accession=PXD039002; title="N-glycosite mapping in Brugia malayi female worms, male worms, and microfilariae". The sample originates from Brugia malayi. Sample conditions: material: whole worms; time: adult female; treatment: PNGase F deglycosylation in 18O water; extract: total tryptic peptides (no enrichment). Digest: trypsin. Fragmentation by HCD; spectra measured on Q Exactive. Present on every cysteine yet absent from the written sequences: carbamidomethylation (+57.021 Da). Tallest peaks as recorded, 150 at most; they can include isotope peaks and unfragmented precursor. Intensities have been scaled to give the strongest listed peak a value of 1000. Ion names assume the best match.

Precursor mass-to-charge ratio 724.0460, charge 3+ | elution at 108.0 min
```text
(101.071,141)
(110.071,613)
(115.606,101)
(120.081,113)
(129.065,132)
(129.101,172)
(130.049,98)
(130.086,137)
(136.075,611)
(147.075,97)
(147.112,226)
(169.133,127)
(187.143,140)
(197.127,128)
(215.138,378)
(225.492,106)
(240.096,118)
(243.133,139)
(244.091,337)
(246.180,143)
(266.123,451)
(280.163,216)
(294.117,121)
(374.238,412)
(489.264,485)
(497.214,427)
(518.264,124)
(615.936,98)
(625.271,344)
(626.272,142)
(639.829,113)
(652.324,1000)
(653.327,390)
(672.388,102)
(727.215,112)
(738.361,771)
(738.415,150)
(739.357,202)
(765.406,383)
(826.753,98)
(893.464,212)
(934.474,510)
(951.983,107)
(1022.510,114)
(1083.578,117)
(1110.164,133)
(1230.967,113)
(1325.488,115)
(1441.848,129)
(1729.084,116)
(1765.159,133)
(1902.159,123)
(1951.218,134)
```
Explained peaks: y6 = 652.32, b6 = 738.36, imm H = 110.07, imm Y = 136.08, b8 = 934.47, y5 = 489.26, HQ internal = 266.12, b4 = 497.21, y4 = 374.24, y6 iso1 = 653.33, y7 = 765.41, TL internal = 215.14, b5 = 625.27, N(deam)GA internal = 244.09, y1 = 147.11, y8 = 893.46, y1-H2O = 129.10, y2 = 246.18, b5 iso1 = 626.27, imm Q = 101.07, TL-CO internal = 187.14, LE internal = 243.13, y1-NH3 = 130.09, GA internal = 129.07, PV internal = 197.13, PV-CO internal = 169.13, b9++ = 518.26, y9 = 1022.51
First choice: DMIHQLPVTLEQLYN(deam)GAVK
Chance of being right: 99%
Molecular formula: C97H156N24O30S
Monoisotopic mass: 2169.1140 Da
Bonds covered: 13 of 18
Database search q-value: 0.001
Organism: Brugia malayi
Precursor neutral mass: 2169.116 Da